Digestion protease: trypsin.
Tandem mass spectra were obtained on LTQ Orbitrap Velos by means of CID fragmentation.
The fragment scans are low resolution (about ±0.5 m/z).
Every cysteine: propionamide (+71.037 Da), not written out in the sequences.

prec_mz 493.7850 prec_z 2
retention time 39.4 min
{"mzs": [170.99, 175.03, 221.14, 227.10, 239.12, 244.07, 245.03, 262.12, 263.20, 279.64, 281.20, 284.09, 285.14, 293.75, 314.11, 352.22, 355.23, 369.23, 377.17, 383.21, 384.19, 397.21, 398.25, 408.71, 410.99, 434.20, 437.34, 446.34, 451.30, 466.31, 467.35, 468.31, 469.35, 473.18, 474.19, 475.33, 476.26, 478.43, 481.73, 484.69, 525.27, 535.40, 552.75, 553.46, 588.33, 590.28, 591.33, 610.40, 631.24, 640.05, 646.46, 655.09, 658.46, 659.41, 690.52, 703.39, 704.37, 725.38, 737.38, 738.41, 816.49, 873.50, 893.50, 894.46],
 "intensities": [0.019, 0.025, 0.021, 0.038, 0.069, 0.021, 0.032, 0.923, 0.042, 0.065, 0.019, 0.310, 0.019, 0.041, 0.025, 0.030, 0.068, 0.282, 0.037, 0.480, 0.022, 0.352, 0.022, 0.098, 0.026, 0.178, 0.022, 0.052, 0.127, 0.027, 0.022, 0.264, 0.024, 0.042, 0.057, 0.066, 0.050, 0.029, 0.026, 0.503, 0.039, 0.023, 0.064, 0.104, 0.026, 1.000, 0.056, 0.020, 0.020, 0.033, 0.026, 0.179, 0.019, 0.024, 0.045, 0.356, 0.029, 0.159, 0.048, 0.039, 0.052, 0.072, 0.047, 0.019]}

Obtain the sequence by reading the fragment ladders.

With m/z 493.7850 and charge 2+, the precursor has a neutral mass of 985.555 Da.

The y-ion series, read from the C-terminus, with a start of 19.018 (water plus a proton):
y1 175.03: +156.01 = R
y2 262.12: +87.09 = S
y3 377.17: +115.05 = D
y4 434.20: +57.03 = G
y(n) 590.28: +156.08 = possibly R, or G + V
y(n) 703.39: +113.11 = L/I
y(n) 816.49: +113.10 = L/I
y(n) 873.50: +57.01 = G
The gap from the last y ion to the whole peptide (MH+) is 113.06, which corresponds to L/I

b ions in order from the N-terminus, measured from a proton (1.007):
b(n) 284.09: +283.08 = possibly P + W
b(n) 397.21: +113.12 = L/I
b(n) 553.46: +156.25 = possibly R, or G + V
b(n) 610.40: +56.94 = G
b(n) 725.38: +114.98 = D
Interval from the last b ion to the full peptide (MH+ less H2O): 243.17 = possibly D + K/Q, or E + N, or G + W, or R + S

The steps fix LGLL(156.25 Da)GDSR, where a mass stands for residues that they leave open. Mass does not tell L from I, so L stands for either.

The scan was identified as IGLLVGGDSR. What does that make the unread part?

- VG: calculated 156.090, observed 156.25
The peptide's calculated mass is 985.556 Da.

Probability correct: 99%
Matched peaks:
ion	m/z
y6	590.28
y2	262.12
parent-H2O(2+)	484.69
y7	703.39
b4	397.21
b3	284.09
a4	369.23
a5	468.31
y4	434.20
b8	725.38
b6	553.46
y8(2+)	408.71
y9	873.50
y5-NH3	474.19
y6 M+1	591.33
y8	816.49
y5-H2O	473.18
y3	377.17
y7(2+)	352.22
y7 M+1	704.37
b5-H2O	478.43
y1	175.03
b6-H2O	535.40
b4 M+1	398.25
b7	610.40